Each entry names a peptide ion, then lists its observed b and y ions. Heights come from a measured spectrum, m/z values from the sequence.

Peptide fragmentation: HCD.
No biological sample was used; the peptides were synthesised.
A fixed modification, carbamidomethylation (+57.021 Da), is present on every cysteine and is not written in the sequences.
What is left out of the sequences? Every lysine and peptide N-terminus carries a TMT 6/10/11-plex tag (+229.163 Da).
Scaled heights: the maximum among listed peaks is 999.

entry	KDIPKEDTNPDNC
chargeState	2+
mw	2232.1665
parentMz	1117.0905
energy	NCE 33
293.091|50 = y2,
505.171|240 = y4,
587.428|130 = b1,
619.214|30 = y5,
699.950|180 = b6++,
702.455|639 = b2,
757.463|999 = b7++,
807.987|90 = b8++,
815.539|290 = b3,
865.009|859 = b9++,
913.535|80 = b10++,
971.048|929 = b11++,
1028.070|440 = b12++,
1269.850|50 = b5,
1398.892|30 = b6,
1418.642|160 = y10,
1513.919|50 = b7,
1531.726|120 = y11,
1729.010|40 = b9

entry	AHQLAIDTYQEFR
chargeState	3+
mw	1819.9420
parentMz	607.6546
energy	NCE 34
175.119|80 = y1,
219.637|40 = b2++,
283.666|999 = b3++,
301.207|50 = b1,
322.187|90 = y2,
340.208|529 = b4++,
375.727|440 = b5++,
432.269|20 = b6++,
438.266|390 = b2,
451.230|40 = y3,
489.782|80 = b7++,
540.306|20 = b8++,
566.325|220 = b3,
579.289|100 = y4,
679.409|70 = b4,
742.352|110 = y5,
750.446|100 = b5,
843.400|220 = y6,
958.427|350 = y7,
1071.510|170 = y8,
1142.548|170 = y9,
1255.632|20 = y10

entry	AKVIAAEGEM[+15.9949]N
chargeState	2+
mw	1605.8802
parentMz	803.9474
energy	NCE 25
280.096|270 = y2,
466.160|90 = y4,
471.331|110 = b5++,
506.850|130 = b6++,
571.371|609 = b7++,
599.882|150 = b8++,
658.465|100 = b2,
664.403|829 = b9++,
666.240|140 = y6,
737.277|100 = y7,
737.921|999 = b10++,
757.534|130 = b3,
870.618|230 = b4,
941.655|200 = b5,
1012.692|190 = b6,
1141.734|170 = b7,
1327.799|100 = b9

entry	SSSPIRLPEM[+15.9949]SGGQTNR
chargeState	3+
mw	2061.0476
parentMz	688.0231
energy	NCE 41
175.119|569 = y1,
289.162|140 = y2,
317.202|160 = b1,
390.210|80 = y3,
404.234|150 = b2,
429.256|599 = b6++,
485.798|130 = b7++,
491.266|999 = b3,
518.268|40 = y4,
534.324|60 = b8++,
546.741|10 = y10++,
575.290|70 = y5,
588.319|40 = b4,
598.845|300 = b9++,
632.311|430 = y6,
701.403|280 = b5,
715.879|10 = b11++,
719.343|310 = y7,
772.901|40 = b13++,
836.930|20 = b14++,
857.504|30 = b6,
866.378|20 = y8,
1092.474|30 = y10

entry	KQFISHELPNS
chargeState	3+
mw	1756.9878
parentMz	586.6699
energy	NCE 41
106.050|20 = y1,
220.093|160 = y2,
294.218|40 = b1++,
317.146|310 = y3,
358.247|180 = b2++,
430.230|20 = y4,
431.781|490 = b3++,
488.323|490 = b4++,
531.839|999 = b5++,
600.369|270 = b6++,
664.890|170 = b7++,
715.487|60 = b2,
721.432|20 = b8++,
862.555|110 = b3,
975.639|70 = b4,
1062.671|100 = b5

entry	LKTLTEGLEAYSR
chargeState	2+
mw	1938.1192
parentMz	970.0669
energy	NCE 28
175.119|579 = y1,
262.151|110 = y2,
343.254|350 = b1,
425.214|100 = y3,
496.251|909 = y4,
572.871|140 = b6++,
601.381|280 = b7++,
625.294|70 = y5,
657.924|270 = b8++,
700.512|380 = b2,
722.445|859 = b9++,
738.378|90 = y6,
757.963|999 = b10++,
795.400|899 = y7,
798.943|320 = y12++,
801.560|190 = b3,
839.495|230 = b11++,
883.011|310 = b12++,
914.644|270 = b4,
924.442|170 = y8,
1015.692|190 = b5,
1025.490|350 = y9,
1138.574|300 = y10,
1144.734|539 = b6,
1201.756|220 = b7,
1239.622|519 = y11,
1314.840|170 = b8,
1443.882|569 = b9,
1514.919|190 = b10,
1596.879|330 = y12,
1677.983|130 = b11,
1765.015|230 = b12

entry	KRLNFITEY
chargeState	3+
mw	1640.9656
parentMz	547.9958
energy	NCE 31
182.081|420 = y1,
311.124|30 = y2,
412.171|30 = y3,
485.832|70 = b4++,
559.366|340 = b5++,
615.908|549 = b6++,
666.432|609 = b7++,
730.953|999 = b8++

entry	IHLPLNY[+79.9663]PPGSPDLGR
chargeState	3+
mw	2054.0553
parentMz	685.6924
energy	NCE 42
175.119|160 = y1,
232.140|60 = y2,
240.660|90 = b2++,
279.156|20 = y5++,
297.202|150 = b3++,
343.254|450 = b1,
345.224|480 = y3,
345.729|140 = b4++,
399.709|160 = y8++,
402.271|90 = b5++,
448.235|160 = y9++,
459.292|120 = b6++,
460.251|20 = y4,
480.313|999 = b2,
557.304|160 = y5,
580.807|50 = b7++,
593.397|739 = b3,
644.336|80 = y6,
690.450|20 = b4,
701.358|200 = y7,
798.410|470 = y8,
803.534|30 = b5,
895.463|270 = y9,
917.577|50 = b6,
1138.493|20 = y10,
1160.607|10 = b7,
1252.536|10 = y11

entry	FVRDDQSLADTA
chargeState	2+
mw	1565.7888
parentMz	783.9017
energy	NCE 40
191.103|709 = y2,
377.239|644 = b1,
476.307|676 = b2,
495.764|451 = b6++,
539.280|934 = b7++,
595.822|516 = b8++,
631.341|387 = b9++,
688.854|999 = b10++,
705.341|226 = y7,
747.435|161 = b4,
862.462|644 = b5,
990.521|161 = b6,
1077.553|290 = b7

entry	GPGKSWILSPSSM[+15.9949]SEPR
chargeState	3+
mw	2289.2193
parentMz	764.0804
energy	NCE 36
175.119|170 = y1,
272.172|999 = y2,
287.192|130 = b1,
399.766|70 = b4++,
401.214|50 = y3,
441.266|10 = b3,
443.282|140 = b5++,
453.703|30 = y8++,
488.246|50 = y4,
497.219|30 = y9++,
536.321|480 = b6++,
592.863|579 = b7++,
649.405|470 = b8++,
692.921|450 = b9++,
741.448|10 = b10++,
784.964|60 = b11++,
798.524|20 = b4,
809.346|20 = y7,
828.480|70 = b12++,
885.556|30 = b5,
901.997|10 = b13++,
906.399|100 = y8,
925.488|10 = y14++,
945.513|20 = b14++,
993.431|70 = y9,
1002.525|30 = y16++,
1010.035|50 = b15++,
1058.561|30 = b16++,
1071.635|50 = b6,
1106.515|70 = y10,
1184.719|60 = b7,
1219.599|20 = y11,
1297.803|50 = b8,
1384.835|40 = b9

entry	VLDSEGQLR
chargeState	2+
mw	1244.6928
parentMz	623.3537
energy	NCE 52
175.119|999 = y1,
288.203|140 = y2,
329.239|689 = b1,
416.262|30 = y3,
442.323|280 = b2,
473.283|310 = y4,
557.350|919 = b3,
602.326|30 = y5,
644.382|300 = b4,
689.358|280 = y6,
773.424|120 = b5,
804.385|30 = y7,
830.446|70 = b6,
917.469|30 = y8,
958.504|10 = b7

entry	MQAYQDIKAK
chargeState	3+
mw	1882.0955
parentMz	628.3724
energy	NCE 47
361.211|969 = b1,
376.276|609 = y1,
402.789|70 = y3++,
447.313|629 = y2,
459.331|300 = y4++,
489.269|999 = b2,
516.845|30 = y5++,
560.306|609 = b3,
580.874|20 = y6++,
662.405|20 = y7++,
697.924|20 = y8++,
718.902|10 = b8++,
723.370|210 = b4,
804.571|60 = y3,
851.428|80 = b5,
917.655|40 = y4,
966.455|410 = b6,
1032.682|30 = y5,
1079.539|50 = b7,
1160.740|20 = y6

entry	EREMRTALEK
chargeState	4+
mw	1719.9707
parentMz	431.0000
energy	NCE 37
258.161|140 = b2++,
311.171|140 = b5+++,
322.682|50 = b3++,
344.853|80 = b6+++,
368.532|40 = b7+++,
376.276|919 = y1,
388.202|30 = b4++,
406.227|30 = b8+++,
449.241|120 = b9+++,
454.929|60 = y9+++,
466.253|30 = b5++,
505.318|999 = y2,
539.318|150 = y7++,
552.295|30 = b7++,
603.839|120 = y8++,
608.837|70 = b8++,
618.402|200 = y3,
673.358|170 = b9++,
689.440|110 = y4,
775.397|40 = b4,
790.487|40 = y5